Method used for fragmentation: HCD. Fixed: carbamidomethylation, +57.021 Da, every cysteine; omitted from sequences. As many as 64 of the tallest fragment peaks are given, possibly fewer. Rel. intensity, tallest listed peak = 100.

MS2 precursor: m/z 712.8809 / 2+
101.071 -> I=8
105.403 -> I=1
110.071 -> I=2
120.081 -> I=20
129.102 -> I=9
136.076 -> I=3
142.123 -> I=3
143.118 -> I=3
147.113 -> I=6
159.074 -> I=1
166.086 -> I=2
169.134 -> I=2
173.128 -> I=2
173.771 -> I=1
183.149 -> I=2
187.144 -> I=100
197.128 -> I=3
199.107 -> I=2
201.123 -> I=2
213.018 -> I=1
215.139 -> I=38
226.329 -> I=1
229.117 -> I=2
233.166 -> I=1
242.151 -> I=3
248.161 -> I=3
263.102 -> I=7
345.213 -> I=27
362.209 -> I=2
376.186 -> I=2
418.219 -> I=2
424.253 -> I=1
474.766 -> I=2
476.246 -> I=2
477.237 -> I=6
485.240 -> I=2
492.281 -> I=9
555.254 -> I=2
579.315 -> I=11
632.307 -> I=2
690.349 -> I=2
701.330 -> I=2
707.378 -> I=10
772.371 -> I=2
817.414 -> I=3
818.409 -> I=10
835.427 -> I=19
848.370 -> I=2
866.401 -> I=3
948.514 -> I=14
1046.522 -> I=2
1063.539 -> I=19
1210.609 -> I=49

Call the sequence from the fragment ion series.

Precursor neutral mass is 1423.747 Da (m/z 712.8809, charge state 2+).

Start at 19.018 (water plus a proton) and follow the y series from the C-terminus:
y1 147.113: +128.095 = K
y2 248.161: +101.048 = T
y3 345.213: +97.052 = P
y4 492.281: +147.068 = F
y5 579.315: +87.034 = S
y6 707.378: +128.063 = Q
y7 835.427: +128.049 = Q
y8 948.514: +113.087 = L/I
y9 1063.539: +115.025 = D
y10 1210.609: +147.070 = F
Between the last y ion and the whole peptide (MH+): 214.15 = a gap that fits L/I + T (order open)

b ladder as read from the N-terminus, with a proton (1.007) as the base:
b2 215.139: +214.132 = a gap that fits L/I + T (order open)
b3 362.209: +147.070 = F
b4 477.237: +115.028 = D

What the steps support is (214.132 Da)FDLQQSFPTK; they leave the rest open. L stands for leucine or isoleucine, which have the same mass.

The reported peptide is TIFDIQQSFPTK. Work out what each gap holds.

Gap 214.132 -> TI (214.132)
Total: 1423.735 Da calculated, 1423.747 Da from the precursor.

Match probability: 90%
Fragment annotation: 147.11 -> y1+, 248.16 -> y2+, 345.21 -> y3+, 492.28 -> y4+, 579.32 -> y5+, 707.38 -> y6+, 835.43 -> y7+, 418.22 -> y7++, 948.51 -> y8+, 474.77 -> y8++, 1063.54 -> y9+, 1210.61 -> y10+, 215.14 -> b2+, 362.21 -> b3+, 477.24 -> b4+, 129.10 -> y1-H2O+, 690.35 -> y6-NH3+, 817.41 -> y7-H2O+, 818.41 -> y7-NH3+, 1046.52 -> y9-NH3+, 197.13 -> b2-H2O+, 187.14 -> a2+, 199.11 -> int(PT), 201.12 -> int(DI-CO), 229.12 -> int(DI), 242.15 -> int(IQ), 263.10 -> int(FD), 376.19 -> int(IFD), 101.07 -> imm Q, 120.08 -> imm F